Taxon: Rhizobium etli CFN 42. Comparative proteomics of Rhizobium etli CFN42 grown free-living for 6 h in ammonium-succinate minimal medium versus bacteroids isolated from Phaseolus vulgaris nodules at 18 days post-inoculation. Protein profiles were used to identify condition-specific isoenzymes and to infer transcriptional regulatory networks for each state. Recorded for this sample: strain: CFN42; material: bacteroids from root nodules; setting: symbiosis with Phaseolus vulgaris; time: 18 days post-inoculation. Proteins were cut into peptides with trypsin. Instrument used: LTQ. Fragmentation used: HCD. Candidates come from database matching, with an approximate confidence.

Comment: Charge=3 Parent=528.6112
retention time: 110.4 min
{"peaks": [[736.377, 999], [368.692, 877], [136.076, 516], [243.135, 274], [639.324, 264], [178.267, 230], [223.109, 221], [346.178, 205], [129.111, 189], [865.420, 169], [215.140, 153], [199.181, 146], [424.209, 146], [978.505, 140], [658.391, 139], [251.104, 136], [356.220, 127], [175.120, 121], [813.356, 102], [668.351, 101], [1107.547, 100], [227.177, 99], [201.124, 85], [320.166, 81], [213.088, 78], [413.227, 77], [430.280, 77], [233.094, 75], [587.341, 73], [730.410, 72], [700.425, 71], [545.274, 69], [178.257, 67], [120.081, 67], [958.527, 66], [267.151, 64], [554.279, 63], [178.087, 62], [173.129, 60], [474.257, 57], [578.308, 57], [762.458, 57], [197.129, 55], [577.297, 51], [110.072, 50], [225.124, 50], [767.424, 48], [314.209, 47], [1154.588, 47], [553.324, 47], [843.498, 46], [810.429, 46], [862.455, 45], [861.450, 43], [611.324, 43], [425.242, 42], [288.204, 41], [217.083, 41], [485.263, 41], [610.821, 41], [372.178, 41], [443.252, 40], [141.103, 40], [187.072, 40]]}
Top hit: YSLLELEPPEHTR
P(correct): 99%
Modifications: none
Calculated mass: 1582.7991 Da
Precursor error: +8.0 ppm
Backbone bonds with an ion: 10 of 12
Protein match: Probable cytochrome P450 hydroxylase protein (RHE_CH01585, Q2K9U9)
Position in protein: 99-111
Fragment matches: {"Imm-H": 110.07, "Imm-Y": 136.08, "internal-SL-CO": 173.13, "y1": 175.12, "internal-LL-CO": 199.18, "internal-SL": 201.12, "internal-LE-CO": 215.14, "a2": 223.11, "internal-LE-H2O": 225.12, "internal-LL": 227.18, "b2-H2O": 233.09, "internal-LE": 243.14, "b2": 251.10, "internal-SLL": 314.21, "y5 2+": 320.17, "b3-H2O": 346.18, "internal-LLE": 356.22, "y6 2+": 368.69, "internal-ELE": 372.18, "y3": 413.23, "y7-H2O 2+": 424.21, "internal-SLLE": 443.25, "y12 3+": 474.26, "internal-LELE": 485.26, "y9-H2O 2+": 545.27, "y9 2+": 554.28, "y10 2+": 610.82, "y10 2+ isotope": 611.32, "y5": 639.32, "y6": 736.38, "y7": 865.42, "y8": 978.51, "y9": 1107.55}